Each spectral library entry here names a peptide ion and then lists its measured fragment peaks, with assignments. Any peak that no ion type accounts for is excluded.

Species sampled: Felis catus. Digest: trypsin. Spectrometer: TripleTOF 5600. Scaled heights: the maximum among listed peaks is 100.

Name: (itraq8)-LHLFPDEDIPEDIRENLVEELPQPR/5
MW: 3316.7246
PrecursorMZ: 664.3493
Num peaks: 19
110.072 57 imm(H)
175.120 23 y1+
255.145 33 y2-NH3+
305.213 24 tag ion
418.290 46 b1+
457.155 36 int PDED
497.286 100 y4+
555.355 36 b2+
610.360 15 y5+
662.351 14 y11++
668.439 19 b3+
739.403 28 y6+
787.509 14 a4+
815.505 36 b4+
854.415 15 b12-H2O++
868.448 29 y7+
967.492 16 y16++
967.514 12 y8+
1271.651 15 b8+
Est. probability: 0.99